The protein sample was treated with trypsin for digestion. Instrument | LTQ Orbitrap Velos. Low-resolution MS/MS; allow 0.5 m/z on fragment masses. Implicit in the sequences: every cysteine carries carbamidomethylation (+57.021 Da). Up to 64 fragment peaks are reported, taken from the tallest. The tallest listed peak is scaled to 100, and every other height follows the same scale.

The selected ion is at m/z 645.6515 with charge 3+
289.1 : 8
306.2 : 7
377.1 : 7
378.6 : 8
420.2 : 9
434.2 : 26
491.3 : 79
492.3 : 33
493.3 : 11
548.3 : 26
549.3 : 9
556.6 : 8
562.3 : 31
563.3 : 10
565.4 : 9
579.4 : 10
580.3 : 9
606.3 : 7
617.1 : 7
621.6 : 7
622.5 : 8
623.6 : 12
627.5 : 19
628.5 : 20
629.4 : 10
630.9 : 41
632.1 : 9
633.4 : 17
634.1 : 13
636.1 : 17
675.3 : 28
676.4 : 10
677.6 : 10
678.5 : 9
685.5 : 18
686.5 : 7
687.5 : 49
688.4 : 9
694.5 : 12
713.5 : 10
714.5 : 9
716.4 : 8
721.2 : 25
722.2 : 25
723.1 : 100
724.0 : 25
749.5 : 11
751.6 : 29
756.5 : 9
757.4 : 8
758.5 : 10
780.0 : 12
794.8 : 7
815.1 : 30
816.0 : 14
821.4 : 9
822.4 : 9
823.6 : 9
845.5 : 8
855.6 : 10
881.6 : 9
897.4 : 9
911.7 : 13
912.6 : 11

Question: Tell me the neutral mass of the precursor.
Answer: M = (m/z − 1.00728) × 3 = 1933.933 Da.

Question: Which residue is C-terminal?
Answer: Arginine (R).

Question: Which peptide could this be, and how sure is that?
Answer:
* (ac)-VFMQPASEGTGIIAGGAMR: 0.85

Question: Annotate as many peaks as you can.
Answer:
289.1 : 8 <?>
306.2 : 7 <y2>
377.1 : 7 <y3>
378.6 : 8 <?>
420.2 : 9 <b3>
434.2 : 26 <y4>
491.3 : 79 <y5>
492.3 : 33 <y5 iso1>
493.3 : 11 <?>
548.3 : 26 <b4>
549.3 : 9 <b4 iso1>
556.6 : 8 <?>
562.3 : 31 <y6>
563.3 : 10 <y6 iso1>
565.4 : 9 <b11-18^2>
579.4 : 10 <?>
580.3 : 9 <?>
606.3 : 7 <?>
617.1 : 7 <?>
621.6 : 7 <?>
622.5 : 8 <?>
623.6 : 12 <?>
627.5 : 19 <?>
628.5 : 20 <?>
629.4 : 10 <?>
630.9 : 41 <b12^2>
632.1 : 9 <?>
633.4 : 17 <?>
634.1 : 13 <?>
636.1 : 17 <?>
675.3 : 28 <y7>
676.4 : 10 <y7 iso1>
677.6 : 10 <?>
678.5 : 9 <?>
685.5 : 18 <?>
686.5 : 7 <?>
687.5 : 49 <b13^2>
688.4 : 9 <?>
694.5 : 12 <y15^2>
713.5 : 10 <?>
714.5 : 9 <?>
716.4 : 8 <b6>
721.2 : 25 <?>
722.2 : 25 <?>
723.1 : 100 <b14^2>
724.0 : 25 <?>
749.5 : 11 <?>
751.6 : 29 <b15^2>
756.5 : 9 <?>
757.4 : 8 <?>
758.5 : 10 <y16^2>
780.0 : 12 <b16^2>
794.8 : 7 <?>
815.1 : 30 <b17^2 or y17-18^2>
816.0 : 14 <?>
821.4 : 9 <?>
822.4 : 9 <?>
823.6 : 9 <?>
845.5 : 8 <y9>
855.6 : 10 <?>
881.6 : 9 <?>
897.4 : 9 <y18^2>
911.7 : 13 <?>
912.6 : 11 <?>

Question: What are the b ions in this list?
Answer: b3, b4, b6, b12, b13, b14, b15 and b16.

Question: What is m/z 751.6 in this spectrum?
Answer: m/z 751.6 corresponds to b15^2, i.e. the first 15 residues (VFMQPASEGTGIIAG), charge 2+.